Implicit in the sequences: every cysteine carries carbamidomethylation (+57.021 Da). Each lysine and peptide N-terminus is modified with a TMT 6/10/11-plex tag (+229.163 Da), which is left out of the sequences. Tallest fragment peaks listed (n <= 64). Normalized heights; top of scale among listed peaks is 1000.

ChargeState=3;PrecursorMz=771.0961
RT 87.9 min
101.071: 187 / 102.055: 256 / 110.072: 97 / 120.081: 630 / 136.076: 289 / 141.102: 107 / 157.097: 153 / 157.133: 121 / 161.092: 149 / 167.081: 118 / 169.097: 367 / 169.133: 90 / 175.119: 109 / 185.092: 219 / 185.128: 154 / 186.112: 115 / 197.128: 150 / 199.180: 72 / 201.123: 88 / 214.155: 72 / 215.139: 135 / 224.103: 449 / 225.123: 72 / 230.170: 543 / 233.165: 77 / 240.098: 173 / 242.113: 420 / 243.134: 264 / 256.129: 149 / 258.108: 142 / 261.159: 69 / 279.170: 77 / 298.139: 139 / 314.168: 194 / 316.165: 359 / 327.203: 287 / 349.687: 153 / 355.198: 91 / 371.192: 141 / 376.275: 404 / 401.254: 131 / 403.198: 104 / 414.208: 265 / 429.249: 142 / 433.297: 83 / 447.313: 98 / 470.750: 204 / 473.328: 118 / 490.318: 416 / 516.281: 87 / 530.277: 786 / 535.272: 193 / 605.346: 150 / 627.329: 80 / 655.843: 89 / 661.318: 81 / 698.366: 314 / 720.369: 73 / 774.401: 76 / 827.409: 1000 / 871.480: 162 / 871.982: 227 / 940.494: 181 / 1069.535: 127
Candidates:
#1 NADPAELEQIVLSPAFILAA, 90%
PTMs: only the fixed ones
Error: -0.4 ppm
Share of listed intensity explained: 42%
Neutral mass: 2310.266 Da
Cleavage: one end was not made by the enzyme
Identified fragments: 827.41 -> b6, 530.28 -> b3, 120.08 -> immonium F, 230.17 -> whole tag, 316.17 -> PAF internal, 698.37 -> b5, 102.06 -> immonium E, 314.17 -> AEL internal, 101.07 -> immonium Q, 940.49 -> b7, 256.13 -> SPA internal, 161.09 -> y2, 429.25 -> PAFI internal, 371.19 -> LEQ internal, 298.14 -> PAE internal, 1069.54 -> b8, 403.20 -> SPAF internal, 627.33 -> b4

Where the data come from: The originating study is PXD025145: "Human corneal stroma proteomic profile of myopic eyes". Sample origin: Homo sapiens. Experimental condition: run type: fraction series; material: corneal stroma tissue (surgical lenticule); clinical group: myopia; tmt channels: low myopia (3 pools) and high myopia (3 pools); fraction: fraction 8. Protease: trypsin. Mass spectrometer Q Exactive, fragmentation HCD.